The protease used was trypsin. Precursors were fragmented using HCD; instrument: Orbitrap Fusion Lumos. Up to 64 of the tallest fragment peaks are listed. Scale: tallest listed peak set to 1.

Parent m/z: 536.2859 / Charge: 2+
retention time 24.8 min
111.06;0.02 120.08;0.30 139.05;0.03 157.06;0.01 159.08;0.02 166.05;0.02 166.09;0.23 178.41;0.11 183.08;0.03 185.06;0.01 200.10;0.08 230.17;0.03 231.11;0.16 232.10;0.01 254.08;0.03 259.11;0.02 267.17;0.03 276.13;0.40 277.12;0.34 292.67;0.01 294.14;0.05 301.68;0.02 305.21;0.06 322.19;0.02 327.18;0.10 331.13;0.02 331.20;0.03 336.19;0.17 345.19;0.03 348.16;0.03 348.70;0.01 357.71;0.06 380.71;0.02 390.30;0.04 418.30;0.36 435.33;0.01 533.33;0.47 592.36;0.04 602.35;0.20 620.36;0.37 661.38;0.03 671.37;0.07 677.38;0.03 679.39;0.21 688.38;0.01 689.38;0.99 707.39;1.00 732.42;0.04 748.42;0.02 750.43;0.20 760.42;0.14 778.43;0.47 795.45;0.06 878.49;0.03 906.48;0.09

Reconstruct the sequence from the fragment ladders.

Since the precursor at m/z 536.2859 has charge 2+, its neutral mass is 1070.557 Da.

b series, read from the N-terminus, beginning at a proton (1.007):
b1 418.30: +417.29 = L/I with the terminal +304.21
b2 533.33: +115.03 = D
b3 620.36: +87.03 = S
b4 707.39: +87.03 = S
b5 778.43: +71.04 = A
b6 906.48: +128.05 = Q
From the last b ion to the whole peptide (MH+, less water): 147.07 = F

It matches (+304.21)-LDSSAQF, which is 1070.557 Da by calculation. Note that the steps do not separate L from I.

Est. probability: 0.99
Annotated peaks:
y1 +F 166.09
y2 +Q 294.14
b1 +(+304.21)-L 418.30
b2 +D 533.33
b3 +S 620.36
b4 +S 707.39
b5 +A 778.43
b6 +Q 906.48
y2-H2O 276.13
y2-NH3 277.12
y3-NH3 348.16
b3-H2O 602.35
b4-H2O 689.38
b5-H2O 760.42
a1 390.30
a3 592.36
a4 679.39
a5 750.43
a6 878.49
internal SA 159.08
internal AQ 200.10
imm. F 120.08
intact tag 305.21